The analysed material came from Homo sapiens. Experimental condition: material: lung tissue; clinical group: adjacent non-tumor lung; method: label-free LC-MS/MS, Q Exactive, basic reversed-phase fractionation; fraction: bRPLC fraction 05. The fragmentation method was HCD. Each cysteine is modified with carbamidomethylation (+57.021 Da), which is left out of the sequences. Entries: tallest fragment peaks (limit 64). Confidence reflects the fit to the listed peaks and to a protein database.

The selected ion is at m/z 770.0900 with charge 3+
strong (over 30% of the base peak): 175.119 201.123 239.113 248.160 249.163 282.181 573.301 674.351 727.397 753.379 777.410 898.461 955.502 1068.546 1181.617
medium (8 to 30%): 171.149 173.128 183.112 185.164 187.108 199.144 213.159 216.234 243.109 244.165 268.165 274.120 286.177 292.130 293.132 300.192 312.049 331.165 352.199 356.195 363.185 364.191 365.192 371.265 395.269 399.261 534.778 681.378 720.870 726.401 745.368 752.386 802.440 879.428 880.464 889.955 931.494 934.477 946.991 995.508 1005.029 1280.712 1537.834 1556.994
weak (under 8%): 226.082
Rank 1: LSVVLNQLCVLHEKTPVSDR via the M+1 peak
Reliability: 90%
Elemental formula: C100H171N29O31S; Share of listed intensity explained: 55%; From protein: Albumin (ALB, P02768); Organism: Homo sapiens; Observed mass: 2307.248 Da (M+1 peak)
Explained peaks:
* 282.181 = b3-H2O
* 175.119 = y1
* 573.301 = y5
* 1068.546 = y9
* 201.123 = b2
* 674.351 = y6
* 1181.617 = y10
* 898.461 = y15++
* 777.410 = y13++
* 802.440 = y7
* 171.149 = int. VV-CO
* 243.109 = int. NQ
* 931.494 = y8
* 300.192 = b3
* 187.108 = int. SV
* 356.195 = int. LNQ
* 720.870 = y12++
* 286.177 = int. SVV
* 1280.712 = y11
* 371.265 = a4
* 199.144 = int. VV
* 185.164 = int. VL-CO
* 183.112 = b2-H2O
* 889.955 = y15-NH3++
* 534.778 = y9++
* 399.261 = b4
* 213.159 = int. VL
* 268.165 = int. SVV-H2O
* 173.128 = a2